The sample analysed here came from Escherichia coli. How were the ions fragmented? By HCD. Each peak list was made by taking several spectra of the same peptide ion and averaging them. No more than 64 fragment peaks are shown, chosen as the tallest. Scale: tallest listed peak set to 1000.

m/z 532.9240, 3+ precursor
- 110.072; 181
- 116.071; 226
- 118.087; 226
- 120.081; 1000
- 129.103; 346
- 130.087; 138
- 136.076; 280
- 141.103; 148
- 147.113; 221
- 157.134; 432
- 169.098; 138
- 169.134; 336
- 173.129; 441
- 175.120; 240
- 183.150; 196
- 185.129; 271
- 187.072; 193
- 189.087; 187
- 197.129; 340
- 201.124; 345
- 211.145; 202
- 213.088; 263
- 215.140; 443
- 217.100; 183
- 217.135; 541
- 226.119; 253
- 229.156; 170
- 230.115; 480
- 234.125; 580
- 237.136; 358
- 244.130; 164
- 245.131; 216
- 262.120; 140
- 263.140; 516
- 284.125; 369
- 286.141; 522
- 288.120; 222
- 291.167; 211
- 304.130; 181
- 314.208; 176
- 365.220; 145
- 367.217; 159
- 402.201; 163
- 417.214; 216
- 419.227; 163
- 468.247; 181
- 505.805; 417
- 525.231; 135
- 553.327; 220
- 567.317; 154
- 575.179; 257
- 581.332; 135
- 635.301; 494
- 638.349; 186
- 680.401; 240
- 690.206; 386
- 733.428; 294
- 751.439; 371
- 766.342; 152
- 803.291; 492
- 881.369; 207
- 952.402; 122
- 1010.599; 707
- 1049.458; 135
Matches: {"LSFSLPADMTDQSGK": "99%"}
Modified residues: none
Formula: C68H109N17O25S
Matched intensity: 27%
From protein: Inner membrane lipoprotein DcrB (dcrB, P0AEE1)
Location: 50-64
Taxon: Escherichia coli
Fragment assignments: immonium F (120.081), y6 (635.301), a2 (173.129), internal PAD (284.125), y1-H2O (129.103), b2 (201.124), y1 (147.113), b4-H2O (417.214), y3 (291.167), y8 (881.369), y4 (419.227), y4-NH3 (402.201), y7 (766.342), y1-NH3 (130.087), y10²⁺ (525.231), y10 (1049.458), y9 (952.402)